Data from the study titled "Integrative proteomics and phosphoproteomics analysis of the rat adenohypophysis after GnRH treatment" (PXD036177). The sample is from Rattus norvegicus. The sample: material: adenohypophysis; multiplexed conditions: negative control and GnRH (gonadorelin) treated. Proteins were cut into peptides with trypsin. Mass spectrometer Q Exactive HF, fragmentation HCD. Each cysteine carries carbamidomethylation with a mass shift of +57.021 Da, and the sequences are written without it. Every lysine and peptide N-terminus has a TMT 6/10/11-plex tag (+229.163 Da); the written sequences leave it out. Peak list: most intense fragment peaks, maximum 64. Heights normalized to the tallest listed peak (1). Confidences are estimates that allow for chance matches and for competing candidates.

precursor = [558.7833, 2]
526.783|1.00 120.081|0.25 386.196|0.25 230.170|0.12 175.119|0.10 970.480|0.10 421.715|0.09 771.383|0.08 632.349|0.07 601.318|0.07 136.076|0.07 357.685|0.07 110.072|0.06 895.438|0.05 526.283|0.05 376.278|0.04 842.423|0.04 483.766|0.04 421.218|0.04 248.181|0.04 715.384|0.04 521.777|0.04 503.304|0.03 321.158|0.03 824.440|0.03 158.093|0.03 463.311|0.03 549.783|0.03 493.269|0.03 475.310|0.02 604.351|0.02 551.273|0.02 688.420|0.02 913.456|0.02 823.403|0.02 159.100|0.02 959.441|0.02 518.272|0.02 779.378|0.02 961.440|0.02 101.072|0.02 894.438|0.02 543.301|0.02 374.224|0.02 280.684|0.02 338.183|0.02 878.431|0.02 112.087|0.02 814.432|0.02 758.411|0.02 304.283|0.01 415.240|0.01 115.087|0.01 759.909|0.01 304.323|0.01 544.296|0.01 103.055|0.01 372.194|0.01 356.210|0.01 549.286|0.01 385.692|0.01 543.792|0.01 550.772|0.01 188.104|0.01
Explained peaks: imm(R-17) 112.087; imm(Y) 136.076; y1-17 158.093; y1 175.119; cleaved tag 230.170; y2-17 321.158; y2 338.183; y3-64 421.218; a3 475.310; b3 503.304; p-64^2+ 526.783; p-18^2+ 549.783; a4 604.351; b4 632.349; b5-64 715.384; b5 779.378
Best candidate: SSVEM[Oxidation]YR
Conf.: 0.90
Competing matches: -
Modified residues: oxidation on M5
Chemical formula: C44[13C]4H78N11[15N]O16S
Intensity explained: 47%
Measured neutral mass: 1115.552 Da
Order not fixed by the main ion series: S1-V3